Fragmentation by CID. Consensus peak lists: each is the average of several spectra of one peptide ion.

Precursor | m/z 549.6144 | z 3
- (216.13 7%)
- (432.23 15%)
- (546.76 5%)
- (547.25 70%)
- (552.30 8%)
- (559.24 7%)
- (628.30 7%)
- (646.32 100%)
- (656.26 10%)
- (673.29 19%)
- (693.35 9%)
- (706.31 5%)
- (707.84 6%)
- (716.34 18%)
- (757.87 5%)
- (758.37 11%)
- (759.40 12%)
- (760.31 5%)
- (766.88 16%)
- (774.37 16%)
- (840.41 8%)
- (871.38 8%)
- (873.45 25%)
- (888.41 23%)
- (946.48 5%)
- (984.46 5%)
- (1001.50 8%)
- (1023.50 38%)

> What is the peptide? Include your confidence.
SKPGFEQNLVDWAR
Confidence: confident

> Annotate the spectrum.
646.32 = b6 | 547.25 = y4 | 873.45 = y7 | 888.41 = b8 | 673.29 = internal-PGFEQN | 716.34 = y12^2 | 774.37 = b7 | 432.23 = y3 | 759.40 = y6 | 871.38 = b8-NH3 | 1001.50 = b9 | 216.13 = b2 | 628.30 = b6-H2O | 559.24 = internal-PGFEQ | 707.84 = y12-NH3^2 | 984.46 = b9-NH3

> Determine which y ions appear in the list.
y3, y4, y6, y7 and y12.

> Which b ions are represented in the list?
b2, b6, b7, b8 and b9.

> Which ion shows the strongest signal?
The peak at m/z 646.32 is b6: the first 6 residues (SKPGFE), charge 1+.

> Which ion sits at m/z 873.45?
m/z 873.45 is labelled y7, which refers to the last 7 residues (NLVDWAR), charge 1+.